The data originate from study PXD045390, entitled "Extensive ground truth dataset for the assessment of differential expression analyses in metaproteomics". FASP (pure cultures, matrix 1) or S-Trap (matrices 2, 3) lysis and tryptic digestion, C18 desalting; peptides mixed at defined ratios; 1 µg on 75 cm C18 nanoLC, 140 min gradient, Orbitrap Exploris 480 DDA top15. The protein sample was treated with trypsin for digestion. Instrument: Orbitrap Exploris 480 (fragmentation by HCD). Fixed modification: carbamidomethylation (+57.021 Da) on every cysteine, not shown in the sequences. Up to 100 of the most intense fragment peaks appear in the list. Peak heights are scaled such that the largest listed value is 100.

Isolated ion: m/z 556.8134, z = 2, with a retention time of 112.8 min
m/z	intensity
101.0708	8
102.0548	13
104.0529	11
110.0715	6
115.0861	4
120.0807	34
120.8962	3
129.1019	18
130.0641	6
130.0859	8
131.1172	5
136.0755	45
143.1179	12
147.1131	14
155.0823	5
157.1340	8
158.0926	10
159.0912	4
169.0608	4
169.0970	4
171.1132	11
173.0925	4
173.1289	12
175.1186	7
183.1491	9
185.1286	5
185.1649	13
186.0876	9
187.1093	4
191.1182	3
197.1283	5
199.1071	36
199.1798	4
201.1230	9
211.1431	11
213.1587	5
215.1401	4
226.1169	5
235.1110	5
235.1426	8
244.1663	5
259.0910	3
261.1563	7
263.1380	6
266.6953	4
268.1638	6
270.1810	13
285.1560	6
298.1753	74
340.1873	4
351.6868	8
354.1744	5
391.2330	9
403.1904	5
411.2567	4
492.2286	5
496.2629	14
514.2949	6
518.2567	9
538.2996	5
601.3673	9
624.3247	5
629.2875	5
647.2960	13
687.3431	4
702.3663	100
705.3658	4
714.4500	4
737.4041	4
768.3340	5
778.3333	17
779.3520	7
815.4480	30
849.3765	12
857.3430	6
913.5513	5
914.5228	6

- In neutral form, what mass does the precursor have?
  (m/z − 1.00728) × 2 = 1111.612 Da.

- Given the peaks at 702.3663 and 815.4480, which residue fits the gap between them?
  The spacing of 113.0817 matches leucine or isoleucine (L/I), whose residue mass is 113.0841.

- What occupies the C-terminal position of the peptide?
  Lysine, i.e. K.

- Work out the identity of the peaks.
  147.11 [y1], 492.23 [y4], 702.37 [y6], 351.69 [y6(2+)], 815.45 [y7], 914.52 [y8], 199.11 [b2], 298.18 [b3], 411.26 [b4], 129.10 [y1-H2O], 130.09 [y1-NH3], 171.11 [a2], 270.18 [a3], 340.19 [internal PLE], 102.05 [imm E]

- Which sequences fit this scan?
  [Acetyl]-GVVIPLEESK
ID confidence: high
Alternatives: n/a
Probable second peptide in the scan: NAVSVYALAMEAADGGK (3+, m/z 556.27): 186.09 [b2], 261.16 [y3], 285.16 [b3], 518.26 [y6], 647.30 [y7], 778.33 [y8], 849.38 [y9]